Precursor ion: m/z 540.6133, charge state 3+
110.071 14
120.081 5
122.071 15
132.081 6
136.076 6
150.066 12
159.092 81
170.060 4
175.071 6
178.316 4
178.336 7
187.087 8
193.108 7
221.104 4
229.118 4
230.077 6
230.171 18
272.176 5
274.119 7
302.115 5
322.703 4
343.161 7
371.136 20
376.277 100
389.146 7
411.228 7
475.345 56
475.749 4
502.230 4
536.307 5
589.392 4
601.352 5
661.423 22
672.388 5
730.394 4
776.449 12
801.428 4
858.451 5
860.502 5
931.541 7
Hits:
1) DSWLDNIDWVK[TMT6plex]	99%
Molecular formula: C72[13C]4H111N16[15N]O22
Monoisotopic mass: 1618.8194 Da
Mass error: -0.8 ppm
Matched intensity: 70%
Species: Homo sapiens
Order not shown by the fragments: D1-W3, D5-I7
Explained peaks: 376.277 is y1; 475.345 is y2; 661.423 is y3; 776.449 is y4; 389.146 is b3; 502.230 is b4; 322.703 is y3-NH3 2+; 371.136 is b3-H2O; 175.071 is a2; 229.118 is internal-LD; 230.077 is internal-DN; 274.119 is internal-SW; 302.115 is internal-DW; 343.161 is internal-LDN; 159.092 is Imm-W; 230.171 is cleaved tag

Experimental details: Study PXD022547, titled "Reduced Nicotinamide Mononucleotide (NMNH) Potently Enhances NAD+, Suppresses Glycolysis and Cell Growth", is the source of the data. Sample: Homo sapiens. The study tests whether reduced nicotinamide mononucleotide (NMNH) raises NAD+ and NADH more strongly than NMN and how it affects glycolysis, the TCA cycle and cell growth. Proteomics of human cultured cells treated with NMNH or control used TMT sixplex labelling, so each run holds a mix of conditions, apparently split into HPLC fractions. The sample: material: cultured cells. The protease here was trypsin. Instrument: Orbitrap Fusion Lumos (fragmentation by HCD).